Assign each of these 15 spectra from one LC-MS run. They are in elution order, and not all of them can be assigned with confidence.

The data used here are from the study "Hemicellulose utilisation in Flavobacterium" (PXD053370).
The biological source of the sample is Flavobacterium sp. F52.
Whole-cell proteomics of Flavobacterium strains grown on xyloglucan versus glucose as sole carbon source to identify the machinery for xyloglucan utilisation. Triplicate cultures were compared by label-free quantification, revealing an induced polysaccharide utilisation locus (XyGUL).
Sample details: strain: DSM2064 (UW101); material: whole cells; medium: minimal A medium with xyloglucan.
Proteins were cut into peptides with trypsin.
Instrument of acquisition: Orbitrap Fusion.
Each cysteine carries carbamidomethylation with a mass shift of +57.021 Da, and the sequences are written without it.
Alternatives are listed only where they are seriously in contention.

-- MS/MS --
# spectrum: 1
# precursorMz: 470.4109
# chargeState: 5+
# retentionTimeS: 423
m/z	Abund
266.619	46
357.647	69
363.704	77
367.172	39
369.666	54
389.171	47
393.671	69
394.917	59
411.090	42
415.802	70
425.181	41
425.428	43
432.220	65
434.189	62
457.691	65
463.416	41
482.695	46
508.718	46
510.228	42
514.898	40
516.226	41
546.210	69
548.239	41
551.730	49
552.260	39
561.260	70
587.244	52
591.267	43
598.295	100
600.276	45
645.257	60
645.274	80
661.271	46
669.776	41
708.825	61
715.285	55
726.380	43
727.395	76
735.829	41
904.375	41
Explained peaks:
266.619,b5^2+
357.647,b7-H2O^2+
363.704,y7^2+
432.220,y8^2+
457.691,b9-H2O^2+
552.260,y10-H2O^2+
561.260,y10^2+
598.295,y6
661.271,b6
669.776,b13-H2O^2+
708.825,y13^2+
726.380,y7
904.375,b17^2+
Peptide call: EAGHHEAAEASHEEHKGGEHAK [good, 90%]
Calculated monoisotopic mass: 2347.0326 Da | Bond coverage: 8 of 21

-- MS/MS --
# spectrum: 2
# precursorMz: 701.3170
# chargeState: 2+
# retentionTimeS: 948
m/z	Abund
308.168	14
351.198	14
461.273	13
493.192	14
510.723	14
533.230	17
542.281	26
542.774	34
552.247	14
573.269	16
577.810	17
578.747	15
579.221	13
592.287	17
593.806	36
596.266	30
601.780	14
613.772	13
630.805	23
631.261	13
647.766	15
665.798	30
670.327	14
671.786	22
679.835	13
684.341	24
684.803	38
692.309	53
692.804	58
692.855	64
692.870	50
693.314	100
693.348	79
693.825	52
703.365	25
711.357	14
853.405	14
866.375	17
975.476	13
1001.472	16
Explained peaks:
596.266,y4
665.798,y10^2+
692.309,precursor-H2O^2+
692.804,precursor-NH3^2+
853.405,y6
Peptide call: ANDTFEKEYER [good, 90%]
Calculated monoisotopic mass: 1400.6208 Da | Bond coverage: 3 of 10

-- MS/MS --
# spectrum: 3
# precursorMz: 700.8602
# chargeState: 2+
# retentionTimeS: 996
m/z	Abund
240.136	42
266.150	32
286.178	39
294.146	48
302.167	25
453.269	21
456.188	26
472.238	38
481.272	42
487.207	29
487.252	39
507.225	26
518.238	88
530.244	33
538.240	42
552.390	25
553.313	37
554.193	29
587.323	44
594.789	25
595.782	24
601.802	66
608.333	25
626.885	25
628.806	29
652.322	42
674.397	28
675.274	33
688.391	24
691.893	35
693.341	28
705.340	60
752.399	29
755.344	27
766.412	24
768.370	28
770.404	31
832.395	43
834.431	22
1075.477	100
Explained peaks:
294.146,y2
518.238,y4
538.240,y10^2+
594.789,y11^2+
766.412,b8-H2O
832.395,y7
1075.477,y10
Peptide call: VLIDGAQSVSHM(ox)K [good, 90%]
Calculated monoisotopic mass: 1399.7130 Da | Bond coverage: 5 of 12

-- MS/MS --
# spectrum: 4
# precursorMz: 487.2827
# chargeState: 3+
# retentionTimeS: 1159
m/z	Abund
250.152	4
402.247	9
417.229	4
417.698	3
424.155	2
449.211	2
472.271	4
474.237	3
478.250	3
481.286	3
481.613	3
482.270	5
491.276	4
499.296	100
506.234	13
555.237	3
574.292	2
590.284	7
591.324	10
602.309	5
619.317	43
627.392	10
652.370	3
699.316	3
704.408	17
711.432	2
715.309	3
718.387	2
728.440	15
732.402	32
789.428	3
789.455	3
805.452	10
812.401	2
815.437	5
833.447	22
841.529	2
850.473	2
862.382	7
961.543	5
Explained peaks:
250.152,y5^2+
402.247,y4
417.229,b7^2+
449.211,b3
472.271,b8-H2O^2+
482.270,y5-NH3
499.296,y5
506.234,b4
591.324,a5
619.317,b5
627.392,y6
652.370,y12^2+
704.408,a6
728.440,y7
732.402,b6
805.452,a7
815.437,b7-H2O
833.447,b7
841.529,y8
961.543,b8
Peptide call: RYEGLITKPGLGR [firm, 99%]
Calculated monoisotopic mass: 1458.8307 Da | Bond coverage: 8 of 12

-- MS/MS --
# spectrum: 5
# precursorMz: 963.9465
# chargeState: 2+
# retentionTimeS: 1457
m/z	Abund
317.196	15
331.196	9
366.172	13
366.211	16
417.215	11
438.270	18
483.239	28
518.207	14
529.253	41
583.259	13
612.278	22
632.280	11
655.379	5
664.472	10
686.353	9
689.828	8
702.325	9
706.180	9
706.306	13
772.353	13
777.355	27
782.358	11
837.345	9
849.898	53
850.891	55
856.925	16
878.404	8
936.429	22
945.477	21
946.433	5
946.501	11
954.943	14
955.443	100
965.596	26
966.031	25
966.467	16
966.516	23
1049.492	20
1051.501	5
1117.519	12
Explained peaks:
366.172,b3
612.278,b5-H2O
772.353,y14-H2O^2+
777.355,b6
849.898,y15^2+
878.404,b7
954.943,precursor-H2O^2+
955.443,precursor-NH3^2+
1049.492,y10
Peptide call: IDHYTFTGGAHGYQGFR [good, 90%]
Calculated monoisotopic mass: 1925.8809 Da | Bond coverage: 4 of 16

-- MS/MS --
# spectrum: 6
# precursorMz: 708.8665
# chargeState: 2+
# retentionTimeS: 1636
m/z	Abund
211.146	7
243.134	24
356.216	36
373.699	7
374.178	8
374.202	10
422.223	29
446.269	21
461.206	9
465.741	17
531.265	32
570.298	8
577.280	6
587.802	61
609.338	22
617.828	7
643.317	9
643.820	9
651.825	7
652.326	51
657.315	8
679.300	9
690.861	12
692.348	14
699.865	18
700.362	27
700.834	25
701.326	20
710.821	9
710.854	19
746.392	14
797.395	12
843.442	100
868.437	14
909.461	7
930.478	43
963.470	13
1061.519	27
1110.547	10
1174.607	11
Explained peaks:
243.134,b2
356.216,b3
373.699,y6^2+
422.223,y7^2+
446.269,y4
461.206,internal EIMS
465.741,y8^2+
531.265,y9^2+
587.802,y10^2+
609.338,y5
643.317,y11-H2O^2+
643.820,y11-NH3^2+
652.326,y11^2+
699.865,precursor-H2O^2+
700.362,precursor-NH3^2+
746.392,y6
843.442,y7
930.478,y8
1061.519,y9
1174.607,y10
Peptide call: IEIMSPHYSALR [firm, 99%]
Calculated monoisotopic mass: 1415.7231 Da | Bond coverage: 8 of 11

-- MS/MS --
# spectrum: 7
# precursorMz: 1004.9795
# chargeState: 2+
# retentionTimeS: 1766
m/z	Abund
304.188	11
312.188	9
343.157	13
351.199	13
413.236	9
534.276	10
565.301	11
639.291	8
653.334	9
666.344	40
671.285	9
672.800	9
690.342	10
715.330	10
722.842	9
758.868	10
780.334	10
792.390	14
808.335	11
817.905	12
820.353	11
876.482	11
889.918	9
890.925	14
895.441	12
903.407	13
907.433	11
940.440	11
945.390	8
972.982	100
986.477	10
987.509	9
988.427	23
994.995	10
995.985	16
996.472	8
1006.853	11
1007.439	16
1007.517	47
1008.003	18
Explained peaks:
351.199,y3
413.236,internal TPIT
565.301,y5
666.344,y6
671.285,b6
722.842,b13^2+
808.335,b7
876.482,y8
903.407,b16^2+
945.390,b8
972.982,precursor-CH4SO^2+
995.985,precursor-H2O^2+
996.472,precursor-NH3^2+
Peptide call: GYGVFM(ox)HHSTPITVDFGK [good, 90%]
Calculated monoisotopic mass: 2007.9513 Da | Bond coverage: 8 of 17

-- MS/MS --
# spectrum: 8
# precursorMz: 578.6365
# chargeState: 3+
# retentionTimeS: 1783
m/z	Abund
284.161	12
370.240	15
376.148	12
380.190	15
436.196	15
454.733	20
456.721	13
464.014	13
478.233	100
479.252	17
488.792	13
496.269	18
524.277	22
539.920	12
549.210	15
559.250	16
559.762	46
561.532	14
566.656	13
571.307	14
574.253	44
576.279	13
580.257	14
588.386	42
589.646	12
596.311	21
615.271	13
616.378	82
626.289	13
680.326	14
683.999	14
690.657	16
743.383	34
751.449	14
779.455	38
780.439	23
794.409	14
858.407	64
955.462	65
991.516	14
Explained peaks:
370.240,b3
376.148,internal YPD
478.233,y8^2+
496.269,b8^2+
559.762,y9^2+
588.386,a5
596.311,y5
616.378,b5
743.383,y6
751.449,a6
779.455,b6
794.409,b13^2+
858.407,y7
955.462,y8
991.516,b8
Peptide call: KIQFVYPDFTNHPK [firm, 99%]
Calculated monoisotopic mass: 1732.8937 Da | Bond coverage: 7 of 13

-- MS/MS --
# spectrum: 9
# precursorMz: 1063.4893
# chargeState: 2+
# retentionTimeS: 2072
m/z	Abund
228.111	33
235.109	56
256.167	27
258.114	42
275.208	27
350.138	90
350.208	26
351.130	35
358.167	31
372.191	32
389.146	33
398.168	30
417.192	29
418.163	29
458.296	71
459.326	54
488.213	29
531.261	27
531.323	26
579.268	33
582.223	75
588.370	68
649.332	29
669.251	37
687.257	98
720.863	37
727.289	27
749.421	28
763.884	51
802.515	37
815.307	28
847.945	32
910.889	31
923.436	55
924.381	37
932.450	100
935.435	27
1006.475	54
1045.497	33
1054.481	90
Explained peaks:
235.109,a2
275.208,y2
350.138,b3
459.326,y4
582.223,b5-H2O
588.370,y5
669.251,b6-H2O
687.257,b6
763.884,y13^2+
802.515,y7
923.436,y16-H2O^2+
932.450,y16^2+
1054.481,precursor-H2O^2+
Peptide call: DFSSYSYTDEETLEALKK [good, 90%]
Calculated monoisotopic mass: 2124.9739 Da | Bond coverage: 8 of 17

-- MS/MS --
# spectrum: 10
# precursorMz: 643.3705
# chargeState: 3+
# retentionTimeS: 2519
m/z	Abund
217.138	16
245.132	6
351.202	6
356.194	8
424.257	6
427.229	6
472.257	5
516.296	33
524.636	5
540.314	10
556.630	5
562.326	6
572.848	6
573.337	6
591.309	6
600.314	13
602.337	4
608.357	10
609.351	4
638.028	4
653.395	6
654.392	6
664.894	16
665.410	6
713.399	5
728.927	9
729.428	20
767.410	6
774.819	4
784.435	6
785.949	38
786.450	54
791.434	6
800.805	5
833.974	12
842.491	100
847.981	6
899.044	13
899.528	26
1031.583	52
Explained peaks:
217.138,a2
245.132,b2
351.202,y3
356.194,internal INQ
427.229,internal NQIA
472.257,b4
516.296,y9^2+
600.314,b5
608.357,y11^2+
664.894,y12^2+
713.399,b6
728.927,y13^2+
767.410,b7-NH3
784.435,b7
785.949,y14^2+
786.450,y14^2+ M+1
833.974,y15-NH3^2+
842.491,y15^2+
1031.583,y9
Peptide call: MIINQIAIPDKLNLFGK [firm, 99%]
Calculated monoisotopic mass: 1927.0965 Da | Bond coverage: 8 of 16

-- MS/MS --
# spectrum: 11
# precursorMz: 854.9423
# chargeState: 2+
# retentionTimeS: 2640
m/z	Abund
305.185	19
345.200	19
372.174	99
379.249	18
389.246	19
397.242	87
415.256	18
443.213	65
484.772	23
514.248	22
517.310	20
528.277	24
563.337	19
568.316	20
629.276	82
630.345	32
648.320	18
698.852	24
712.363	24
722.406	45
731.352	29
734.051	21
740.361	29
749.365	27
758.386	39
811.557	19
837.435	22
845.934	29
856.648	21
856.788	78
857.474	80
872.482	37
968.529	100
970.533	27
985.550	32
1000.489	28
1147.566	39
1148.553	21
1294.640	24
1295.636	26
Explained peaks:
389.246,y3
397.242,b4-H2O
415.256,b4
722.406,y6
740.361,y12-NH3^2+
845.934,precursor-H2O^2+
1000.489,y8
1147.566,y9
1294.640,y10
1295.636,y10 M+1
Peptide call: IVTTFFDYYGLLEK [good, 90%]
Calculated monoisotopic mass: 1707.8760 Da | Bond coverage: 5 of 13

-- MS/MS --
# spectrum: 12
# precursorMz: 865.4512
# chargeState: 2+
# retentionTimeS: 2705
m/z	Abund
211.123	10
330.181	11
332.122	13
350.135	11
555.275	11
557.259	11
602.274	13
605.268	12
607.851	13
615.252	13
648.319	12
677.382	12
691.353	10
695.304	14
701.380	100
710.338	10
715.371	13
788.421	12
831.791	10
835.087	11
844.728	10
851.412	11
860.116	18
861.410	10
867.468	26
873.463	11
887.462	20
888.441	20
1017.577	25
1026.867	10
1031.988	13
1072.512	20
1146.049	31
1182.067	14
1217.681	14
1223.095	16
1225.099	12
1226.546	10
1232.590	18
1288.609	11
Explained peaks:
332.122,b3-H2O
350.135,b3
695.304,b6-H2O
1017.577,y9
1217.681,y11
Peptide call: DSFYTVTAIEETILK [tentative, 60%]; else something unlisted [tentative, 40%]

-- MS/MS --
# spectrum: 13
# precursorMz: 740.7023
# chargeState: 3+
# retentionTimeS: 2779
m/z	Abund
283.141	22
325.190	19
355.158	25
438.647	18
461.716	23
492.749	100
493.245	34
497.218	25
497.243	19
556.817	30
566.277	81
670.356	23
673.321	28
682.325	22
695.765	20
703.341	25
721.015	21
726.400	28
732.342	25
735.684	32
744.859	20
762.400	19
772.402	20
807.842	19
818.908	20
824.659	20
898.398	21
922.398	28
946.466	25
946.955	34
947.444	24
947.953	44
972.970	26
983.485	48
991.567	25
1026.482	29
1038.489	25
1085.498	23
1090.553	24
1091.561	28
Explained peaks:
947.444,y17^2+
947.953,y17^2+ M+1
983.485,y9
1090.553,b10
1091.561,b10 M+1
Peptide call: INVPEGAFYVFPDVSSFFGK [tentative, 60%]; else something unlisted [tentative, 40%]

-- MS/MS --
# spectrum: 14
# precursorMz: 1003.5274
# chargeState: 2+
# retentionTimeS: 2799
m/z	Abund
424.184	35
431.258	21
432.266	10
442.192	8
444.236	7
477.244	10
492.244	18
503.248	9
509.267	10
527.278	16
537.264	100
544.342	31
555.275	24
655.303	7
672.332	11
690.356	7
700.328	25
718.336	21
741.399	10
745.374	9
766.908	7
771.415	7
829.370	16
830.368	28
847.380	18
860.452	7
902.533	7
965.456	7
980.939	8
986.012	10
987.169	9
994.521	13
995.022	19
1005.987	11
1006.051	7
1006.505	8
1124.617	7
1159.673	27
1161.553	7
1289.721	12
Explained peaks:
424.184,b4-H2O
431.258,y5
442.192,b4
492.244,internal TNLY
503.248,internal LYEP
527.278,a5
537.264,b5-H2O
544.342,y6
555.275,b5
700.328,b6-H2O
718.336,b6
829.370,b7-H2O
847.380,b7
994.521,precursor-H2O^2+
995.022,precursor-NH3^2+
1159.673,y11
Peptide call: EPTNLYEPIEYILGLGGK [good, 90%]
Calculated monoisotopic mass: 2005.0408 Da | Bond coverage: 6 of 17

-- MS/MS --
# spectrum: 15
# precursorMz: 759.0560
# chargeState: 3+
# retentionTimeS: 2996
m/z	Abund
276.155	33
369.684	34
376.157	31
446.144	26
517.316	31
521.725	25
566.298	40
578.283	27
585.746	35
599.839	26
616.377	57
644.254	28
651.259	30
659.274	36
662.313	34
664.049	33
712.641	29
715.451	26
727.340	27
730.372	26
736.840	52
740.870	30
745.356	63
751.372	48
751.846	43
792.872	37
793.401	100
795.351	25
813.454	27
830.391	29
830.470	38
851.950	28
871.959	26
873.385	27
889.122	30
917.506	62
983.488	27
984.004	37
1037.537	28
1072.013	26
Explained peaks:
517.316,y5
616.377,y6
715.451,y7
813.454,y8-NH3
830.470,y8
851.950,y17^2+
917.506,y9
Peptide call: MNITLDESGGQVLSDVVVVGSR [good, 90%]
Calculated monoisotopic mass: 2274.1526 Da | Bond coverage: 6 of 21